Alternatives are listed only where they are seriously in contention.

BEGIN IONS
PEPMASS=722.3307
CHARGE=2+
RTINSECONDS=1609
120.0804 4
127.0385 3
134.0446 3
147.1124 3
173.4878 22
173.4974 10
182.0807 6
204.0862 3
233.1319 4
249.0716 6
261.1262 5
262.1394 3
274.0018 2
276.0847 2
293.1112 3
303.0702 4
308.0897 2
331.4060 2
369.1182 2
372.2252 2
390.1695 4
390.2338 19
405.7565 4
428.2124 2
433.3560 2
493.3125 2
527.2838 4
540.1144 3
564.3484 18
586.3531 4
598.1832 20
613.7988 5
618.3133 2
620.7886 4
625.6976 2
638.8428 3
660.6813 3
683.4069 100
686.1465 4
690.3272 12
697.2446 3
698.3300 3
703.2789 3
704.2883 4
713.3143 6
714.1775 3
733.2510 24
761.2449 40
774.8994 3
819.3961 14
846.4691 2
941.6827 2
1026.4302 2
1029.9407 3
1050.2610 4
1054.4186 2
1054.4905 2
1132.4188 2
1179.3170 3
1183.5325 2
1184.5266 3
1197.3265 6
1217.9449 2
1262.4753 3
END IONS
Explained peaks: [(147.1124, "y1+"), (262.1394, "y2+"), (390.2338, "y3+"), (586.3531, "y5+"), (683.4069, "y6+"), (846.4691, "y7+"), (1054.4905, "y9+"), (1183.5325, "y10+"), (261.1262, "b2+"), (390.1695, "b3+"), (598.1832, "b5+"), (761.2449, "b6+"), (1054.4186, "b9+"), (372.2252, "y3-H2O+"), (697.2446, "b6-CH4SO+"), (233.1319, "a2+"), (733.2510, "a6+"), (1026.4302, "a9+"), (690.3272, "precursor-CH4SO++"), (713.3143, "precursor-H2O++"), (1184.5266, "y10+ 13C")]
Call: M(ox)LEC(triox)GYPPVKDK [0.90]
Formula: C61H98N14O22S2 | Matched intensity: 59% | Bond coverage: 8 of 11

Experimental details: Proteolysis was carried out with trypsin. MS2 spectra: HCD, acquired on Orbitrap Fusion.